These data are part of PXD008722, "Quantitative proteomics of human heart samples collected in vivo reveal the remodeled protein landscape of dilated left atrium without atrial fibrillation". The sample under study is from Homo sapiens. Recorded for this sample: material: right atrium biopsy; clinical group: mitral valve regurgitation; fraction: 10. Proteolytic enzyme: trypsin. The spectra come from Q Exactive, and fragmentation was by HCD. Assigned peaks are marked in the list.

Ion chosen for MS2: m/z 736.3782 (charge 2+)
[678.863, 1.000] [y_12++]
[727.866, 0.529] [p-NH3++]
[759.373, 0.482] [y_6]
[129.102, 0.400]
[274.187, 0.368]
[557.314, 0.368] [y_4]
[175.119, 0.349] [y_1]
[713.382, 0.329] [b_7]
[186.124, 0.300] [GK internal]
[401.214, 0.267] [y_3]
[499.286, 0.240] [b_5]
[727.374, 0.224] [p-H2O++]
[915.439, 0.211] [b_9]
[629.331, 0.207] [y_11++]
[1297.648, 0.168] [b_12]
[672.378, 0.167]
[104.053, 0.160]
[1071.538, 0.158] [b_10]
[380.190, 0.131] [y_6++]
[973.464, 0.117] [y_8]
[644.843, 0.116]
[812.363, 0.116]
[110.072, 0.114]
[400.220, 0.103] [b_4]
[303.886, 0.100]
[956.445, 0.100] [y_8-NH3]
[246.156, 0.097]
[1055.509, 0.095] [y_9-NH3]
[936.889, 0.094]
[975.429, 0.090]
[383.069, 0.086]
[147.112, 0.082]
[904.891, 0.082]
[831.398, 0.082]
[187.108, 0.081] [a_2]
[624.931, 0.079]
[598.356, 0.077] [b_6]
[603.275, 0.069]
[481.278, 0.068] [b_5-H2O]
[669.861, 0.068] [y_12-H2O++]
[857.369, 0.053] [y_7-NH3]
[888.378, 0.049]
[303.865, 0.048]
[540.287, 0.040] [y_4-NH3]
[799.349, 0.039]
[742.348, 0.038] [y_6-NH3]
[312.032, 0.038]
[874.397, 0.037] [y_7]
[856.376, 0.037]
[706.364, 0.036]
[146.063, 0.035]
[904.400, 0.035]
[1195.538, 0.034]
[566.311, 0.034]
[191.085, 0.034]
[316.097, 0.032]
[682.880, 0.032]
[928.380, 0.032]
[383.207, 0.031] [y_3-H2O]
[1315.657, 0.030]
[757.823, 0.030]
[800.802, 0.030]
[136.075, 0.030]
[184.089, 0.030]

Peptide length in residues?
Number of residues: 13.

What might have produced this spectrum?
DVGKVVDSDRPER (confidence 99%)

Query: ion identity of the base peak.
Peak at m/z 678.863, assigned y_12++: the last 12 residues (VGKVVDSDRPER), charge 2+.

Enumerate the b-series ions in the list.
b4, b5, b6, b7, b9, b10 and b12.

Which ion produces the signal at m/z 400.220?
The peak at m/z 400.220 is b_4: the first 4 residues (DVGK), charge 1+.